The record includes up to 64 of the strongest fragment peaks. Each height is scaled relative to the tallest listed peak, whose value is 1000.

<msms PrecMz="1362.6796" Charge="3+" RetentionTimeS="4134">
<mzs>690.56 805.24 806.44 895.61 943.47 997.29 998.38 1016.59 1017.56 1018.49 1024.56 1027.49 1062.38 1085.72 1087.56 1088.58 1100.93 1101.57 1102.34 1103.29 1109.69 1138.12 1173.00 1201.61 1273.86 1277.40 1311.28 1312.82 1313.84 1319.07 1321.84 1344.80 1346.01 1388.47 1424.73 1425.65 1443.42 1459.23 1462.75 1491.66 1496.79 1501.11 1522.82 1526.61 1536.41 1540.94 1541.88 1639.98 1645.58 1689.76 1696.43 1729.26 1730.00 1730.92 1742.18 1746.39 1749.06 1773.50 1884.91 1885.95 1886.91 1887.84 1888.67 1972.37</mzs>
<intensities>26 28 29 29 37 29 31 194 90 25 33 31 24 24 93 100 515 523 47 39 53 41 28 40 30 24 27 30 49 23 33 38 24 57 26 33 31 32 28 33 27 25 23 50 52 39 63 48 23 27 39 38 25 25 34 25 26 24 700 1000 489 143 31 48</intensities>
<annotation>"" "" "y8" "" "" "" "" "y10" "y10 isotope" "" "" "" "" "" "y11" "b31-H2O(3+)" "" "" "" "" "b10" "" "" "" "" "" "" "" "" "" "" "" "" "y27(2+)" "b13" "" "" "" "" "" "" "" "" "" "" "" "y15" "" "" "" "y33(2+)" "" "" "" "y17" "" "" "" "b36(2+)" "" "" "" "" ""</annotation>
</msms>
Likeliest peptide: EKNEGHGVEEAMIATGEFGKETTVVQ[Deamidated]LLAPLGEDSTIGK (0.40); EKN[Deamidated]EGHGVEEAMIATGEFGKETTVVQLLAPLGEDSTIGK (0.15); EKNEGHGVEEAMIATGEFGKETTVVQLLAPLGEDSTIGK isolated at M+1 (0.10)

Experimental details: The sample is from Cutibacterium granulosum DSM 20700. Peptides were produced with trypsin as the protease. Which instrument and fragmentation? Orbitrap Fusion Lumos and CID. Fragment tolerance: 0.5 m/z.